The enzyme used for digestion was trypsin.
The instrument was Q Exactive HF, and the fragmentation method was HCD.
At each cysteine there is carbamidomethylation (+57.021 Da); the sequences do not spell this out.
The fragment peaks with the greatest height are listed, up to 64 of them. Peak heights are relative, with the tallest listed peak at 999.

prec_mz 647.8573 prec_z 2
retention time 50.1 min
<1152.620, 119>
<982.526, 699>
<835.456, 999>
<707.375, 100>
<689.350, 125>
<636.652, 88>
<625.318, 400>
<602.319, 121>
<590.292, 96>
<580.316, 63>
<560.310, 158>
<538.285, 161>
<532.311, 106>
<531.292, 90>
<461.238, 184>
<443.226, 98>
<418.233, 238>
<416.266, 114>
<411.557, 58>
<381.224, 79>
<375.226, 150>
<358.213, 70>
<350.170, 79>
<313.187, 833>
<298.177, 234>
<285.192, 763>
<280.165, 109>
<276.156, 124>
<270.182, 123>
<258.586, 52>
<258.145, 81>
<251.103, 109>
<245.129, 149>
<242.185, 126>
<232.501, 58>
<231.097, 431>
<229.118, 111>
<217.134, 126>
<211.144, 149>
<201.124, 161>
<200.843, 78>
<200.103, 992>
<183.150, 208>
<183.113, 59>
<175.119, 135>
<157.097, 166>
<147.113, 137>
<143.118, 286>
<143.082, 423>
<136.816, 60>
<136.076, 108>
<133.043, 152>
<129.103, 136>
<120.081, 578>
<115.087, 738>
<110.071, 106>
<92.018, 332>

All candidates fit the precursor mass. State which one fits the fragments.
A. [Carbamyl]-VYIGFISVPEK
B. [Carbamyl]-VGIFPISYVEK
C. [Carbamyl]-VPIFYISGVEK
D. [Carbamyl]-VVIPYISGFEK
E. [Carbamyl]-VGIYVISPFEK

B, that is, [Carbamyl]-VGIFPISYVEK. Matching b and y ions: 4 for A, 12 for B, 5 for C, 4 for D and 7 for E.

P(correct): 90%
Labelled peaks:
| m/z | ion |
|---|---|
| 115.087 | a1 |
| 120.081 | F immonium |
| 129.103 | y1-H2O |
| 136.076 | Y immonium |
| 143.082 | b1 |
| 147.113 | y1 |
| 183.113 | internal-IS-H2O |
| 183.150 | internal-PI-CO |
| 200.103 | b2 |
| 201.124 | internal-IS |
| 211.144 | internal-PI |
| 217.134 | internal-FP-CO |
| 229.118 | internal-VE |
| 245.129 | internal-FP |
| 251.103 | internal-SY |
| 258.145 | y2-H2O |
| 276.156 | y2 |
| 280.165 | internal-PIS-H2O |
| 285.192 | a3 |
| 298.177 | internal-PIS |
| 313.187 | b3 |
| 350.170 | internal-SYV |
| 358.213 | internal-IFP |
| 375.226 | y3 |
| 418.233 | y7^2+ |
| 461.238 | internal-PISY |
| 538.285 | y4 |
| 560.310 | internal-PISYV |
| 625.318 | y5 |
| 689.350 | internal-PISYVE |
| 835.456 | y7 |
| 982.526 | y8 |
| 1152.620 | y10 |